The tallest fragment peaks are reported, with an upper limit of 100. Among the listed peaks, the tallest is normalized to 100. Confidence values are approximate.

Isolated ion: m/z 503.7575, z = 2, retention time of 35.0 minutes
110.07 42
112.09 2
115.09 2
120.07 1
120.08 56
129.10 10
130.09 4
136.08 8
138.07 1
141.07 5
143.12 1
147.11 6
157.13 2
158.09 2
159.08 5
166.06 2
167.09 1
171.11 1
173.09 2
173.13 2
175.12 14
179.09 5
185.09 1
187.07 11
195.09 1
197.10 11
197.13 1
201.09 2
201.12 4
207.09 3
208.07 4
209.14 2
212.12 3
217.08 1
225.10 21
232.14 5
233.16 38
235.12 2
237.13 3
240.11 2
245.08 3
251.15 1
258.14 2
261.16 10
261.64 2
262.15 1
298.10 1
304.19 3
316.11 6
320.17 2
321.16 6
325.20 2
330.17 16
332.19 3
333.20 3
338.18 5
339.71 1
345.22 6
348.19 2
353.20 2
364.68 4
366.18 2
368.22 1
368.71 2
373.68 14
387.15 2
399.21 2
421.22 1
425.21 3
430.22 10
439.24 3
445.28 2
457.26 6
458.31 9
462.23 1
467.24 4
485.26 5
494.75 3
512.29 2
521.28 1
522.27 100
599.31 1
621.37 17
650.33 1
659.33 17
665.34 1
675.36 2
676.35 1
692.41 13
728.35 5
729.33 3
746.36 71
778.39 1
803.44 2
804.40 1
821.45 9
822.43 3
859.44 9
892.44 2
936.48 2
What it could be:
1) FLSHPSYR (very strong)
Formula: C47H67N13O12 | Mass error: -2.7 ppm | Intensity explained: 70% | Bonds covered: 7 of 7 | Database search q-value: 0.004 | Measured neutral mass: 1005.500 Da | Specificity: one end was not made by the enzyme
Annotated peaks: y4 = 522.27; y6 = 746.36; imm. F = 120.08; imm. H = 110.07; a2 = 233.16; internal-SH = 225.10; y5 = 659.33; y5(2+) = 330.17; y6(2+) = 373.68; y1 = 175.12; internal-SH-CO = 197.10; b2 = 261.16; y7(2+) = 430.22; y7 = 859.44; imm. Y = 136.08; y2-NH3 = 321.16; y6-H2O = 728.35; y2 = 338.18; internal-LS = 201.12; y6-H2O(2+) = 364.68; b4-H2O = 467.24; y3 = 425.21; y6-NH3 = 729.33; prec-H2O(2+) = 494.75; internal-SH-H2O = 207.09; y2-H2O = 320.17; b3 = 348.19; y1-NH3 = 158.09; imm. R-NH3 = 112.09; internal-LS-CO = 173.13; internal-HP = 235.12; y4(2+) = 261.64; y7-H2O(2+) = 421.22; internal-PS = 185.09

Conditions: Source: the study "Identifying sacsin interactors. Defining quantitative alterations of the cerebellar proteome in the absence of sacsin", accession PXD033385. Organisms in this study: Homo sapiens and Mus musculus. Sample details: strain: C57BL/6; material: cerebellum; genotype: wild type; extract: whole tissue lysate (8 M urea); method: Orbitrap Exploris 480. The digest was prepared with trypsin. MS2 fragmentation method: HCD.